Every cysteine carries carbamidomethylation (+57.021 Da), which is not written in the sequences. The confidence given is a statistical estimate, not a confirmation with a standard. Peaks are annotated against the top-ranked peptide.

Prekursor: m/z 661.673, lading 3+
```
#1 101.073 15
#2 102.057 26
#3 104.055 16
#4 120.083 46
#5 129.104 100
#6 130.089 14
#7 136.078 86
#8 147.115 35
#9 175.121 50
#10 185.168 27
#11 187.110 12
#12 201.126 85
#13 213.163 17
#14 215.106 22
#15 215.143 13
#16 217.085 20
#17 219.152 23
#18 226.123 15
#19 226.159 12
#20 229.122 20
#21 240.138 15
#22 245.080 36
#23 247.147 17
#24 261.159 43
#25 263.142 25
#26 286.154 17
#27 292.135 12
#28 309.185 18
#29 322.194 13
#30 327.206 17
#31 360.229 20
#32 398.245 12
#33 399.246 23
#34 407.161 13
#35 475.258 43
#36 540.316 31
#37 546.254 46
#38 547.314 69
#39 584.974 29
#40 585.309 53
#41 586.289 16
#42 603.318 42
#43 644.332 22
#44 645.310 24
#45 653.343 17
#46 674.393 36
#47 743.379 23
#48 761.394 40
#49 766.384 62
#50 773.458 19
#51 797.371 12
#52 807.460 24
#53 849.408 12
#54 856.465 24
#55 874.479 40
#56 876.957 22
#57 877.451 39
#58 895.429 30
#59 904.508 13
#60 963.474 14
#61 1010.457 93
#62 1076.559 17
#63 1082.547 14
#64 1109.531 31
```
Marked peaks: 101.073 (immonium Q), 102.057 (a1), 120.083 (immonium F), 129.104 (y1-H2O), 130.089 (y1-NH3), 136.078 (immonium Y), 147.115 (y1), 185.168 (VL-CO internal), 187.110 (VD-CO internal), 201.126 (EV-CO internal), 213.163 (VL internal), 215.106 (VD internal), 217.085 (DE-CO internal), 229.122 (EV internal), 240.138 (b2-H2O), 245.080 (DE internal), 261.159 (y2), 292.135 (YQ internal), 360.229 (y3), 407.161 (YQD internal), 475.258 (y4), 585.309 (y5-H2O), 586.289 (y5-NH3), 603.318 (y5), 743.379 (b6-H2O), 761.394 (b6), 766.384 (y6), 856.465 (b7-H2O), 874.479 (b7), 895.429 (y7), 1010.457 (y8), 1109.531 (y9)
Rank 1: EKFQEVLVDEYQDVNK, probability 0.99
PTMs: none
Theoretical neutral mass: 1981.9633 Da
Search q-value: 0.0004
Protein match: ATP-dependent helicase/nuclease subunit A (addA, A0AAW8RAB4)
Residues: 406-421
Protein's organism: Carnobacterium divergens
Residues whose order the peaks leave open: E1-V6

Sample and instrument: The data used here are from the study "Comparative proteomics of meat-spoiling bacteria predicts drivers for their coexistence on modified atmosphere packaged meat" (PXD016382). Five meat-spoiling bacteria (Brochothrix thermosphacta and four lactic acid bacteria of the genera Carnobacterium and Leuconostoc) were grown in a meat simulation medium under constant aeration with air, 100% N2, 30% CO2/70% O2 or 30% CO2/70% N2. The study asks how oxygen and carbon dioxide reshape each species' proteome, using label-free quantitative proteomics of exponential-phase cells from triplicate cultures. Proteins were digested with trypsin. Precursors were fragmented using HCD; instrument: Q Exactive HF-X.